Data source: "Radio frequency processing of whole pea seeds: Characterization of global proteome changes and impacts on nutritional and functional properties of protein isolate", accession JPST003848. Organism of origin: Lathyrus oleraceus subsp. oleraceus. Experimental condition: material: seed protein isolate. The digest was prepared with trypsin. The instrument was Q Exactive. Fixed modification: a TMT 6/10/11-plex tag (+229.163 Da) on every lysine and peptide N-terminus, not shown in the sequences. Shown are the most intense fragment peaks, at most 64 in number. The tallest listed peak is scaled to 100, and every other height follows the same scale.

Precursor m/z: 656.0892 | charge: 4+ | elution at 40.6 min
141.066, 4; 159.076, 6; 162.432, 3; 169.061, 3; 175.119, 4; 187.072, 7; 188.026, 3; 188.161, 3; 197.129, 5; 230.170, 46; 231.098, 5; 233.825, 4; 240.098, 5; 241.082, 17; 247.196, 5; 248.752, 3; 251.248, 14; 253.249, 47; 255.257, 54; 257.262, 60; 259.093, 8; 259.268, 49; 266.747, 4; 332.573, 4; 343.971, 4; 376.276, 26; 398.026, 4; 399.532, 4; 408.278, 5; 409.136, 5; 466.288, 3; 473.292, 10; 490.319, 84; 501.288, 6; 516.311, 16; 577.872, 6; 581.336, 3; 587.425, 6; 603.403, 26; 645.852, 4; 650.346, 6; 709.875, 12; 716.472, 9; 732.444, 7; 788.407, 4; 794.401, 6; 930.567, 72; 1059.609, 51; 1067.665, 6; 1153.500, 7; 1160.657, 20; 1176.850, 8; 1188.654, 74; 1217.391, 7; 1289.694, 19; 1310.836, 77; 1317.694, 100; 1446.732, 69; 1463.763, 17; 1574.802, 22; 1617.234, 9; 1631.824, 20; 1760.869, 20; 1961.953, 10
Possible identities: {"KEVDEEEEQGEEEINK": "confident, 99%"}
Modifications: only the fixed ones
Elemental formula: C102[13C]12H184N23[15N]3O43
Monoisotopic mass: 2620.3324 Da
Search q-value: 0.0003
Protein match: Cupin type-1 domain-containing protein (KIW84_055587, A0A9D4WZ10)
Location: 335-350
Species: Pisum sativum
Residues the ladder does not order: none
Peak annotations:
376.276 → y1
490.319 → y2
603.403 → y3
732.444 → y4
587.425 → b1
716.472 → b2
408.278 → b3++
930.567 → b4
1059.609 → b5
1188.654 → b6
1317.694 → b7
1446.732 → b8
1574.802 → b9
1631.824 → b10
1760.869 → b11
473.292 → y2-NH3
650.346 → b7-H2O++
1160.657 → a6
1289.694 → a7
159.076 → internal GE-CO
169.061 → internal GE-H2O
187.072 → internal GE
231.098 → internal EE-CO
241.082 → internal EE-H2O
259.093 → internal EE
230.170 → cleaved tag